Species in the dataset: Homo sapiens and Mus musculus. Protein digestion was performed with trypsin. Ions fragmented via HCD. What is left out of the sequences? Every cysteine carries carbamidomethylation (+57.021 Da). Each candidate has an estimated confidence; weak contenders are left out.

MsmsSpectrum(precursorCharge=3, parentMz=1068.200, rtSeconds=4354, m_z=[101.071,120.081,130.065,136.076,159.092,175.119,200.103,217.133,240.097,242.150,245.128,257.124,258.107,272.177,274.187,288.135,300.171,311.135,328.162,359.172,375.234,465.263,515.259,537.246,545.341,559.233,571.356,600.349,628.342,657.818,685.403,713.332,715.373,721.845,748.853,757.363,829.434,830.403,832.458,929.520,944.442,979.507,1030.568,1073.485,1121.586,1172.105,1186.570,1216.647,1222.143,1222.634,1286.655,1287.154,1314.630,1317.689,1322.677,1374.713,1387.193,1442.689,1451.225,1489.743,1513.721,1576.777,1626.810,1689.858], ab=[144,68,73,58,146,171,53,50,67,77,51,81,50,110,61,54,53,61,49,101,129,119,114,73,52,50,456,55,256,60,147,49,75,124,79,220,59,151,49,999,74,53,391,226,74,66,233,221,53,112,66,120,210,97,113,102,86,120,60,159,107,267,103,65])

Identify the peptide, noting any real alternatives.
DRSGVISDNELQQALSN(deam)GTWTPFNPVTVR
Match confidence: confident, 98%

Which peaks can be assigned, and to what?
mz,ion
929.520,y8
571.356,y5
1030.568,y9
1576.777,y14
628.342,b6
1186.570,b11
1073.485,b10
1216.647,y10
757.363,b14++
1314.630,b12
175.119,y1
1489.743,y13
830.403,b8
685.403,y6
159.092,imm(W)
101.071,imm(Q)
375.234,y3
721.845,b13++
1442.689,b13
465.263,y8++
515.259,b5
1513.721,b14
1626.810,b15
1374.713,y12
359.172,b3
1317.689,y11
257.124,int(QQ)
748.853,b14-NH3++
242.150,int(LQ)
715.373,b7
944.442,b9
537.246,b10++
120.081,imm(F)
1689.858,y15
274.187,y2
657.818,b12++
600.349,a6
288.135,int(TW)
200.103,int(QA)
245.128,int(PF)
217.133,int(PF-CO)
713.332,b13-NH3++
328.162,int(QQA)

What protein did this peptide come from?
Programmed cell death protein 6 (Pdcd6, P12815, Mus musculus), residues 38 to 66.

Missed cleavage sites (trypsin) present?
1 altogether: after R2.

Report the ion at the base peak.
That's y8 at m/z 929.520, in other words the last 8 residues (PFNPVTVR), charge 1+.

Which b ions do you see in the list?
b3, b5, b6, b7, b8, b9, b10, b11, b12, b13, b14 and b15.